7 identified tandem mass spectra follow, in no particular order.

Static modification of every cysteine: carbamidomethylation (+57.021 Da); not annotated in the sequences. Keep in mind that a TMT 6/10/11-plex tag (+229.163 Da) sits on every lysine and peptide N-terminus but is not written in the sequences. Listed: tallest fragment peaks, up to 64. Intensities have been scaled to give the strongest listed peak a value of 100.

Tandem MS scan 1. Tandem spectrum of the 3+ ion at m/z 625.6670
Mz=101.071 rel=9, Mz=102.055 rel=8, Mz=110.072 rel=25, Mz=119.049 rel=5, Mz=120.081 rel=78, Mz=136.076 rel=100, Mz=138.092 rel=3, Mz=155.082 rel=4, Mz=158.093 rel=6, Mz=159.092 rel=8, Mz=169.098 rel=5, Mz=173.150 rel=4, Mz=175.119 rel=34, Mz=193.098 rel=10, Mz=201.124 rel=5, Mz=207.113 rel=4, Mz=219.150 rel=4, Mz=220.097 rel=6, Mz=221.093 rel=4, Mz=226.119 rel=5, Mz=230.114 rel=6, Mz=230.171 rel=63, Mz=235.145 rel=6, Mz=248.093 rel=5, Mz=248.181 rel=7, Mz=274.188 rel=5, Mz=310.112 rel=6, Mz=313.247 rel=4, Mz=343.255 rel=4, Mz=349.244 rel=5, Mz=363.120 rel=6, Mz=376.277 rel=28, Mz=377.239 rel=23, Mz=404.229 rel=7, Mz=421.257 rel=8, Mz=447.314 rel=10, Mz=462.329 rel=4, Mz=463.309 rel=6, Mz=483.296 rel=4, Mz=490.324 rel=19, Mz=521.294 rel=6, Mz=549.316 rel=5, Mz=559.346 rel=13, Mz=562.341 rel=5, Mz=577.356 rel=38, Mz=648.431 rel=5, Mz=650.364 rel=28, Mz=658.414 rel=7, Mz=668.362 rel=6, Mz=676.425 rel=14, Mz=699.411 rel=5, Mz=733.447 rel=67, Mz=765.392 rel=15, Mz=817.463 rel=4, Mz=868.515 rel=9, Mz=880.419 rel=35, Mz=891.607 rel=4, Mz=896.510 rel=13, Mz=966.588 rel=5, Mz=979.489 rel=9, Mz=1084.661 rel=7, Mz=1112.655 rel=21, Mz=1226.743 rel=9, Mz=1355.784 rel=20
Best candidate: FISVGYVDDTQFVR - 99%
Peak assignments: Imm-Y (136.08), Imm-F (120.08), b(5) (733.45), whole tag (230.17), b(3) (577.36), y(7) (880.42), y(1) (175.12), y(5) (650.36), b(1) (377.24), b(2) (490.32), y(6) (765.39), b(4) (676.43), b(3)-H2O (559.35), b(6) (896.51), int GY-CO (193.10), y(8) (979.49), a(6) (868.52), Imm-Q (101.07), y(3) (421.26), y(3)-NH3 (404.23), b(4)-H2O (658.41), int TQ (230.11), y(1)-NH3 (158.09), int IS (201.12), a(4) (648.43), y(2) (274.19), a(1) (349.24), y(4) (549.32), int GY (221.09), a(2) (462.33)

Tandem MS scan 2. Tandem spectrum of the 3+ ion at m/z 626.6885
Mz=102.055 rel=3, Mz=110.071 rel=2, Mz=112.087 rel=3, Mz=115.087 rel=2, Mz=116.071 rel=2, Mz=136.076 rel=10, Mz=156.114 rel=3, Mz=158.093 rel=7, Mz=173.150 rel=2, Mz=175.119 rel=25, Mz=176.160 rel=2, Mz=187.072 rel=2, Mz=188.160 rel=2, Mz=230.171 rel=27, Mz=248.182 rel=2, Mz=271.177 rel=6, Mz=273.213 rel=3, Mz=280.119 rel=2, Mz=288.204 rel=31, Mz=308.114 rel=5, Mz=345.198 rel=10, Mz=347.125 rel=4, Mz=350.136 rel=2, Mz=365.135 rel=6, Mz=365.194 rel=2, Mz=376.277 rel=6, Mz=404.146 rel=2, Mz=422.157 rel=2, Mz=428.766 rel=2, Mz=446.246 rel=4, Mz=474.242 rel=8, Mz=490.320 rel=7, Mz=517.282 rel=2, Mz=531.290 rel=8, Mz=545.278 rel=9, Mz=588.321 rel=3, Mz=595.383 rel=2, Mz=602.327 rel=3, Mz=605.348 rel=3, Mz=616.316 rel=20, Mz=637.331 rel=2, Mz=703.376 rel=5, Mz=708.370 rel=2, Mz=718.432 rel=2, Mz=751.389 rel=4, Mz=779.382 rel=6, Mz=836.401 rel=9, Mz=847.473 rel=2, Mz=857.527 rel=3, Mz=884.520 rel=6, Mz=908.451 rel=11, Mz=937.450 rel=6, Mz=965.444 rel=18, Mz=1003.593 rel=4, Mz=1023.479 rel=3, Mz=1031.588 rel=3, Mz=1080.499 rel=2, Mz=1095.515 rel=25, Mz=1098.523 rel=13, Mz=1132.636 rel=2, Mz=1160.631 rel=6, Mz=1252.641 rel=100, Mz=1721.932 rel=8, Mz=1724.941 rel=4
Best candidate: CKHFELGGDK - 90%
Peak assignments: whole tag (230.17), y(1) (376.28), b(5) (1160.63), b(3) (884.52), a(4) (1003.59), y(4)-NH3 (588.32), Imm-E (102.06), y(4) (605.35), b(4) (1031.59), y(5) (718.43), Imm-H (110.07), a(5) (1132.64), y(6) (847.47)

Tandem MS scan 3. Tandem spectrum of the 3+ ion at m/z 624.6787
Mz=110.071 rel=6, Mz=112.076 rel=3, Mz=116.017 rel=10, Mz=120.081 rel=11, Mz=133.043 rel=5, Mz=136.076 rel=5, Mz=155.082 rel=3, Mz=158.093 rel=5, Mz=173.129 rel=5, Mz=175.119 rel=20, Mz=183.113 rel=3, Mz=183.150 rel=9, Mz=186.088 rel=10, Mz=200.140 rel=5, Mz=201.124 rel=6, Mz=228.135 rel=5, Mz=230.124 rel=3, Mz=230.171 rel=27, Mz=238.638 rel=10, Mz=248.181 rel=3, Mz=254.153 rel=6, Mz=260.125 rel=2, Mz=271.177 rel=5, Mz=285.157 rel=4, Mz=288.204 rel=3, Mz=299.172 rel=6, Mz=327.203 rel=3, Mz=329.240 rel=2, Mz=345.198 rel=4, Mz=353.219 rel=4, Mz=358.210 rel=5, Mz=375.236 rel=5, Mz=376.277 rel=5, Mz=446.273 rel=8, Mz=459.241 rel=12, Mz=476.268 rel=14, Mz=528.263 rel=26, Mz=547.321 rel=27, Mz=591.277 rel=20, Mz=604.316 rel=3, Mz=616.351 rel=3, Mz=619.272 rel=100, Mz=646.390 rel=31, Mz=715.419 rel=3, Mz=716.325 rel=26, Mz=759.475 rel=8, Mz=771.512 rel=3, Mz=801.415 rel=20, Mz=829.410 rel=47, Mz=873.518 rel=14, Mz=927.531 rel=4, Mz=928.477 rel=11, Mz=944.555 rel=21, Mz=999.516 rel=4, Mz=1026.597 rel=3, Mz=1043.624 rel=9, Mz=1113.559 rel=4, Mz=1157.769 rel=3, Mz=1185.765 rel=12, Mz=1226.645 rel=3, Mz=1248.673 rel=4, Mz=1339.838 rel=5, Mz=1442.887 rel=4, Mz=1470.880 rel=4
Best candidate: DNCPLVANLVTASLR - 99%
Peak assignments: b(3) (619.27), b(5) (829.41), y(6) (646.39), whole tag (230.17), y(5) (547.32), b(4) (716.33), y(9) (944.56), a(5) (801.42), y(1) (175.12), a(3) (591.28), y(8) (873.52), b(2) (459.24), b(6) (928.48), int AN (186.09), y(10) (1043.62), y(7) (759.48), y(4) (446.27), int VT (201.12), int ANL (299.17), int NL-CO (200.14), y(1)-NH3 (158.09), y(3)-NH3 (358.21), y(2)-NH3 (271.18), y(3) (375.24), int VT-CO (173.13), int NL (228.14), Imm-C(cam) (133.04), y(9)-NH3 (927.53), b(1) (345.20), b(8) (1113.56), b(7) (999.52), int VAN (285.16), int VT-H2O (183.11), int NLV (327.20), b(9) (1226.65), y(10)-NH3 (1026.60), y(2) (288.20), int TAS (260.13)

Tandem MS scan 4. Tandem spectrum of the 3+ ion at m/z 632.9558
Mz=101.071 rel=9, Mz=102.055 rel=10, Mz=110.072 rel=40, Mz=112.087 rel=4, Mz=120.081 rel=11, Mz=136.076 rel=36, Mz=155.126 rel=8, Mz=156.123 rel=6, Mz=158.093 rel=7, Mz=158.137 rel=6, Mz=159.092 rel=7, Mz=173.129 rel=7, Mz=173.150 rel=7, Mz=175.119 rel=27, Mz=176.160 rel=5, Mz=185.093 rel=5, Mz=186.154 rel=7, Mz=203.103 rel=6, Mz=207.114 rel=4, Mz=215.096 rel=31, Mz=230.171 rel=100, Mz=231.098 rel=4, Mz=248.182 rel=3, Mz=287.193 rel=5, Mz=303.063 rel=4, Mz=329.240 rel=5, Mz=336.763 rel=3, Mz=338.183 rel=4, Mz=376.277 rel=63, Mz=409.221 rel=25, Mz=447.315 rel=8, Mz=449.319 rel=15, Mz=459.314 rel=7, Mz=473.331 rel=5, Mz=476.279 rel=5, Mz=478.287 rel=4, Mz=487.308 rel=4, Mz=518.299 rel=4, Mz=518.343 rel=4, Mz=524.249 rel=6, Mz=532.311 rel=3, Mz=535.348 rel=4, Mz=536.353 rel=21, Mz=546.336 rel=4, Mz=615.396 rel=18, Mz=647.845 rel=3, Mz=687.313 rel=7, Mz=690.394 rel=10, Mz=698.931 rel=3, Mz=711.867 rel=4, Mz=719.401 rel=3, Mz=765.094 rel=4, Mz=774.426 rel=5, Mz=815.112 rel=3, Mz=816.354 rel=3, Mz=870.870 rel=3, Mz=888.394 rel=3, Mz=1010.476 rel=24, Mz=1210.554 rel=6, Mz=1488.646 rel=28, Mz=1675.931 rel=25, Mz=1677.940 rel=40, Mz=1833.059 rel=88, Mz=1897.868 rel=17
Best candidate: RYWCDAEYDAYR - 99%
Peak assignments: whole tag (230.17), Imm-Y (136.08), b(9) (1488.65), y(1) (175.12), y(3) (409.22), b(5) (1010.48), Imm-E (102.06), y(1)-NH3 (158.09), y(5) (687.31), Imm-W (159.09), b(7) (1210.55), y(4) (524.25), Imm-R-NH3 (112.09), y(2) (338.18), b(2)-NH3 (532.31), y(6) (816.35)

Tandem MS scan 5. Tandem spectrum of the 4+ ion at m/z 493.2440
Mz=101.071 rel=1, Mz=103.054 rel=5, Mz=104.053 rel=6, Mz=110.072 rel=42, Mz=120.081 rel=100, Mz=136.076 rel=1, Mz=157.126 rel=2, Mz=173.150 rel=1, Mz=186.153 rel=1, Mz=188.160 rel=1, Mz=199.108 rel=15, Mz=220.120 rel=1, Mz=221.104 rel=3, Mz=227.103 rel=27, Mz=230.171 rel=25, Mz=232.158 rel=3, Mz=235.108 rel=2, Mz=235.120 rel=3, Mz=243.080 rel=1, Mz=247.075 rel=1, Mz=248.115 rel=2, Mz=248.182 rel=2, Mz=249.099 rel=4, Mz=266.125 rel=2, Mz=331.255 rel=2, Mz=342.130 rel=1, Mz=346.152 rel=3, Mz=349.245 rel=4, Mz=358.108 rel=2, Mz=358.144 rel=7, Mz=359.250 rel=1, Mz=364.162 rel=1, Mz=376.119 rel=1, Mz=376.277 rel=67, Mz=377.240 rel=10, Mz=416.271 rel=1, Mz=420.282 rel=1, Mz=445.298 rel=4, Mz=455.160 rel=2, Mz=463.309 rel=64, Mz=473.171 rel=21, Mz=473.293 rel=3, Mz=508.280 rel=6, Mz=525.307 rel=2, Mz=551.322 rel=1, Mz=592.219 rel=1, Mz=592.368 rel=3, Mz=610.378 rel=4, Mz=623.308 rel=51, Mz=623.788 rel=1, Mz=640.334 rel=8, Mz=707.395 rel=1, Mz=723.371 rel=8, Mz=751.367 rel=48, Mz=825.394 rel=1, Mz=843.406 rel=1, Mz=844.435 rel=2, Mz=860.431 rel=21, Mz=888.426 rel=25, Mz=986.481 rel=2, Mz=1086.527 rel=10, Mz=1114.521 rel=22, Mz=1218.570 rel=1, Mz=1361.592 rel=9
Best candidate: FMDQHPEMDFSK - 99%
Peak assignments: Imm-F (120.08), y(1) (376.28), y(2) (463.31), b(3) (623.31), b(4) (751.37), Imm-H (110.07), int PE (227.10), b(5) (888.43), whole tag (230.17), b(7) (1114.52), a(5) (860.43), int PEMD (473.17), int PE-CO (199.11), a(7) (1086.53), b(1) (377.24), a(4) (723.37), int PEM (358.14), Imm-M (104.05), b(2) (508.28), y(2)-H2O (445.30), y(3) (610.38), a(1) (349.25), y(2)++ (232.16), int HP (235.12), y(3)-H2O (592.37), int HPE-H2O (346.15), int FS (235.11), int EMD-H2O (358.11), int QH (266.13), int HPE (364.16), y(1)-NH3 (359.25), Imm-Q (101.07), y(4)-H2O (707.40), int MD (247.08), int EMD (376.12)

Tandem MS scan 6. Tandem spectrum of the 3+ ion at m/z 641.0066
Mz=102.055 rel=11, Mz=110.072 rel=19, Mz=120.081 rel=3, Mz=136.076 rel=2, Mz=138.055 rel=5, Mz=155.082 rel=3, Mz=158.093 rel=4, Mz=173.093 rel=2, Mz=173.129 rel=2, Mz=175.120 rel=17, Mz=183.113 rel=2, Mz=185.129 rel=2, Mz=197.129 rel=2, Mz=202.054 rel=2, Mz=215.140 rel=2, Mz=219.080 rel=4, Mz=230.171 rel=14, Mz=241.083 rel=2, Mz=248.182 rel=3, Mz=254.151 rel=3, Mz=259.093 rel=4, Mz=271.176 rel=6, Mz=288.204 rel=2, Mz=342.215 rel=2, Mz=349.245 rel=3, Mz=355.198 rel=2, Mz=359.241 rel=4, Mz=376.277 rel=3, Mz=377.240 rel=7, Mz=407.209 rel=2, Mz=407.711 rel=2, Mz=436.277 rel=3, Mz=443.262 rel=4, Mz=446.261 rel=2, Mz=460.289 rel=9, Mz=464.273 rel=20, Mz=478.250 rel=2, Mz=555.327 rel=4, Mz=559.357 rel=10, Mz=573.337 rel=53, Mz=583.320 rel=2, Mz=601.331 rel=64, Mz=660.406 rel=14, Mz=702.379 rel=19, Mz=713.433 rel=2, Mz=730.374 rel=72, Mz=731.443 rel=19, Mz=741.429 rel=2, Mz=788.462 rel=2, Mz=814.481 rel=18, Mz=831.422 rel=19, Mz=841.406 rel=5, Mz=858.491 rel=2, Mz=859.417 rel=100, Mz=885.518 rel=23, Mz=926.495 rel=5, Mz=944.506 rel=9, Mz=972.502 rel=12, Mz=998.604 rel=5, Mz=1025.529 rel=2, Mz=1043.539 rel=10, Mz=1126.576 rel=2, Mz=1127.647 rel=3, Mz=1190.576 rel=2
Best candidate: FSHEEIAM(+15.99)ATVTALR - 99%
Peak assignments: b(5) (859.42), b(4) (730.37), b(3) (601.33), a(3) (573.34), y(9)-CH4SO (885.52), b(2) (464.27), Imm-H (110.07), y(7) (731.44), a(5) (831.42), a(4) (702.38), y(8)-CH4SO (814.48), y(1) (175.12), y(6) (660.41), whole tag (230.17), b(6) (972.50), Imm-E (102.06), y(5) (559.36), b(7) (1043.54), a(6) (944.51), y(4) (460.29), b(1) (377.24), y(2)-NH3 (271.18), y(10)-CH4SO (998.60), b(5)-H2O (841.41), int EE (259.09), y(3) (359.24), y(4)-NH3 (443.26), y(1)-NH3 (158.09), int AM(+15.99) (219.08), y(11)-CH4SO (1127.65), Imm-F (120.08), a(1) (349.25), a(2) (436.28), int AT-H2O (155.08), b(3)-H2O (583.32), int AT (173.09), b(2)-H2O (446.26), b(8) (1190.58), y(2) (288.20), int EE-H2O (241.08), y(3)-NH3 (342.22), y(7)-H2O (713.43), b(7)-H2O (1025.53), b(8)-CH4SO (1126.58), int IA (185.13)

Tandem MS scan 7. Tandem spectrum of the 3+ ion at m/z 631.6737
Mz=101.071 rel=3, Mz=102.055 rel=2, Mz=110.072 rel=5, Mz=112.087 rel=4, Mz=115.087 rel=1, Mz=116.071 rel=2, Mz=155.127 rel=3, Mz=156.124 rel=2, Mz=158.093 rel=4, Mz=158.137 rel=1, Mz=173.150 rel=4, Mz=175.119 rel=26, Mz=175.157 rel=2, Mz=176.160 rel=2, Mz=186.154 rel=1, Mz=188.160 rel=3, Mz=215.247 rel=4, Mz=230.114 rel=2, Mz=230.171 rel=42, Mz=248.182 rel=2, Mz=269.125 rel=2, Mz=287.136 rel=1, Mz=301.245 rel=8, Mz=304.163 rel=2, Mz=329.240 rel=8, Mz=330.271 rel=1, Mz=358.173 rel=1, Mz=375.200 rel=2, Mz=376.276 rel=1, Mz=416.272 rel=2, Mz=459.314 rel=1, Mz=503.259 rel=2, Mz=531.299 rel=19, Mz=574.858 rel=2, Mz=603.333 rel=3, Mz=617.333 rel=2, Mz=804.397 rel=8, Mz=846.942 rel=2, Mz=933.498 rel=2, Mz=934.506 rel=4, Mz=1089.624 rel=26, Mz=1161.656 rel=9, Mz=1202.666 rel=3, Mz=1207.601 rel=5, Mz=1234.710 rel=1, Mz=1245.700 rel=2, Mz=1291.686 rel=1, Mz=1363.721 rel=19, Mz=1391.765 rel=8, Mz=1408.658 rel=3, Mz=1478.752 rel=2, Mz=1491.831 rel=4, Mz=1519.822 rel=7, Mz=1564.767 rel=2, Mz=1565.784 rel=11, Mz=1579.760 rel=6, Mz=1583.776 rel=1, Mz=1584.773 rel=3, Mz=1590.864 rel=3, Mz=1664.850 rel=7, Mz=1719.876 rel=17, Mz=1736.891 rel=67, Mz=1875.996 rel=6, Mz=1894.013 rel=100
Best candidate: VSDASDKTQQAER - 99%
Peak assignments: whole tag (230.17), y(7) (1089.62), y(1) (175.12), b(3) (531.30), b(7) (1161.66), b(6) (804.40), b(1) (329.24), a(1) (301.25), Imm-R-NH3 (112.09), y(1)-NH3 (158.09), Imm-Q (101.07), b(2) (416.27), y(3) (375.20), Imm-E (102.06), y(2) (304.16), y(4) (503.26), y(9) (1291.69), y(3)-NH3 (358.17), y(2)-NH3 (287.14)

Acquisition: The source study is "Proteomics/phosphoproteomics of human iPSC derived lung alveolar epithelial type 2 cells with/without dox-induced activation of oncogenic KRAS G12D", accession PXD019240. Sample origin: Homo sapiens. The digestion used trypsin. The mass spectrometer used for acquisition was Q Exactive HF-X. Processing: isotope clusters collapsed and converted to charge 1; other peaks left as measured.